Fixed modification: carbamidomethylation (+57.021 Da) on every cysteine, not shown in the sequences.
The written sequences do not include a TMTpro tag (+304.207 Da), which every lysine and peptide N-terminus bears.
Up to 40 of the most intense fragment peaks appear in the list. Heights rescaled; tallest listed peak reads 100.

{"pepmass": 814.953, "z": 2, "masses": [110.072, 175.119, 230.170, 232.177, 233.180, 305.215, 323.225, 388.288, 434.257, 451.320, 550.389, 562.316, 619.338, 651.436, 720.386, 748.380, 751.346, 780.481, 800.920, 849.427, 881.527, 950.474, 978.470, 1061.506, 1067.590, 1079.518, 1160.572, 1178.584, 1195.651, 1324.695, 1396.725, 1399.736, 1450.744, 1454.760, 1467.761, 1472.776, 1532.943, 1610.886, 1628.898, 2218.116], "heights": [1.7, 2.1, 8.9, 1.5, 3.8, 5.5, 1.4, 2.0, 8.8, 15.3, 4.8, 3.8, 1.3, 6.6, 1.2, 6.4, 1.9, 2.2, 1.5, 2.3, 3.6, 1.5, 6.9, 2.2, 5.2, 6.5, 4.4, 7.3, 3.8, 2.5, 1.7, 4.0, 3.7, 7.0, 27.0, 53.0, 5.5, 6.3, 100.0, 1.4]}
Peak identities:
mz,ion
451.320,y_1 +K
550.389,y_2 +V
651.436,y_3 +T
780.481,y_4 +E
881.527,y_5 +T
1067.590,y_7 +GE
1195.651,y_8 +Q
434.257,b_1 +E
562.316,b_2 +Q
619.338,b_3 +G
748.380,b_4 +E
849.427,b_5 +T
978.470,b_6 +E
1079.518,b_7 +T
1178.584,b_8 +V
1061.506,b_7-H2O
1160.572,b_8-H2O
720.386,a_4
950.474,a_6
1628.898,parent
305.215,whole tag
Leading candidate: EQGETETVK, 0.99
Chemical formula: C57[13C]14H119N13[15N]4O25
Matched intensity: 59%
Backbone bonds with an ion: 8 of 8
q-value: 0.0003
Neutral mass: 1627.891 Da
Order not fixed by the main ion series: none

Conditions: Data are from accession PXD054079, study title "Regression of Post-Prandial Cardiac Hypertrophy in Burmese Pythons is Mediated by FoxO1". The sample was taken from Python bivittatus. The proteins were cleaved with trypsin. The peptides were measured on Q Exactive HF-X. The software merged each recognised isotope cluster into one peak at charge 1.